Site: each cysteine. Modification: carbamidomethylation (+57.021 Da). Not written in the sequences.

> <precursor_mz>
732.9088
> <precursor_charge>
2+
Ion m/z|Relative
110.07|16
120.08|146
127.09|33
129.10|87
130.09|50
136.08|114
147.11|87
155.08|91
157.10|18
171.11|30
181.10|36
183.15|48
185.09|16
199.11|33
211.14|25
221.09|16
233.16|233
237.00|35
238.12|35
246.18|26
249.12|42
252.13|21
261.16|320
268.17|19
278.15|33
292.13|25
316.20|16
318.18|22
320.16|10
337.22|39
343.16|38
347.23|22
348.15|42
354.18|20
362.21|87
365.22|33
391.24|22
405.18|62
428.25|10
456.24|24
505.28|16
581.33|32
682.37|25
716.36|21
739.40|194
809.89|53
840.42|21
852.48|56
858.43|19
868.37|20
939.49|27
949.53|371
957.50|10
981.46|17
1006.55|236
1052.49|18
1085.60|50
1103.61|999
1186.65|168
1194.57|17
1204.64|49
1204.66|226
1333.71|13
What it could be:
#1 LFTPGPLGTSFTVK, confident, 99%
Modifications: none; Molecular formula: C70H109N15O19; Monoisotopic mass: 1463.8024 Da; Precursor error: +0.4 ppm; Intensity explained: 81%; Backbone bonds with an ion: 11 of 13; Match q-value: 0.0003; Source protein: Alanine--glyoxylate aminotransferase (NEMVEDRAFT_v1g170730, A7SHM7); Neutral mass: 1463.803 Da
Peak assignments:
ion	m/z
y11	1103.61
y9	949.53
b2	261.16
y10	1006.55
a2	233.16
y12	1204.66
y7	739.40
y12-H2O	1186.65
imm. F	120.08
int PG	155.08
y1-H2O	129.10
y1	147.11
b3	362.21
y8	852.48
y11-H2O	1085.60
y1-NH3	130.09
int PL-CO	183.15
int FT	249.12
int TP-H2O	181.10
int PG-CO	127.09
int TP	199.11
int PGPL	365.22
y5	581.33
int LG	171.11
y2	246.18
int PL	211.14
y6	682.37
int PLGTS	456.24
y3	347.23
int PGP	252.13
int GPL	268.17
y13-H2O	1333.71

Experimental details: The biological material was derived from Nematostella vectensis. The digest was prepared with trypsin. What were the spectra measured on? Q Exactive. The software merged each recognised isotope cluster into one peak at charge 1.